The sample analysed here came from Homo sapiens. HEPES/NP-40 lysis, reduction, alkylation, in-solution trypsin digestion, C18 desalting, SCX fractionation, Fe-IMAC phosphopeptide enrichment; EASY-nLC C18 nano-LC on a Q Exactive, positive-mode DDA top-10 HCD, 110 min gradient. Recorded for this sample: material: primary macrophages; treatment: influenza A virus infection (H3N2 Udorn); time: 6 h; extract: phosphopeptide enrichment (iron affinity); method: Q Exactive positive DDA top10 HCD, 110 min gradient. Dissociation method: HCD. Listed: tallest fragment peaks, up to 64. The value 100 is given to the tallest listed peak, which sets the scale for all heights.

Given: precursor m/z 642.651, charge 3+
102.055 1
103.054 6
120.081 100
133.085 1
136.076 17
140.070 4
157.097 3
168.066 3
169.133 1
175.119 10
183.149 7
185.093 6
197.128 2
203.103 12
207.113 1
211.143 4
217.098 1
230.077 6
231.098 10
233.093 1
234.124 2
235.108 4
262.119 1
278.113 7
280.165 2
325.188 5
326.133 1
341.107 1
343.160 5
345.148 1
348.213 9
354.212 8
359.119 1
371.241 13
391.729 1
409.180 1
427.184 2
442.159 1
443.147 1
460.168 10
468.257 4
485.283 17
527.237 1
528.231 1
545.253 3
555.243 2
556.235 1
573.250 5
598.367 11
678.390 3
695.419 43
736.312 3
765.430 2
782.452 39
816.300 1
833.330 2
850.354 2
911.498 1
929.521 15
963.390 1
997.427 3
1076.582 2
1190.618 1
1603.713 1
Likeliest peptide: TENDIYNFFSPLNPVR
Est. probability: 99%
Elemental formula: C88H128N22O27
Monoisotopic mass: 1924.9319 Da
Measured neutral mass: 1924.931 Da
Order not shown by the fragments: T1-E2, N3-D4, P14-V15
Fragment assignments:
  175.119 y1
  371.241 y3
  485.283 y4
  598.367 y5
  695.419 y6
  348.213 y6++
  782.452 y7
  391.729 y7++
  929.521 y8
  1076.582 y9
  231.098 b2
  460.168 b4
  573.250 b5
  736.312 b6
  850.354 b7
  997.427 b8
  354.212 y3-NH3
  468.257 y4-NH3
  678.390 y6-NH3
  765.430 y7-NH3
  442.159 b4-H2O
  555.243 b5-H2O
  833.330 b7-NH3
  203.103 a2
  545.253 a5
  157.097 int(SP-CO)
  169.133 int(PV-CO)
  183.149 int(PL-CO)
  185.093 int(SP)
  197.128 int(PV)
  207.113 int(FS-CO)
  211.143 int(PL)
  217.098 int(FS-H2O)
  230.077 int(ND)
  234.124 int(NF-CO)
  235.108 int(FS)
  262.119 int(NF)
  278.113 int(YN)
  325.188 int(PLN)
  341.107 int(END-H2O)
  343.160 int(NDI)
  359.119 int(END)
  102.055 imm(E)
  120.081 imm(F)
  136.076 imm(Y)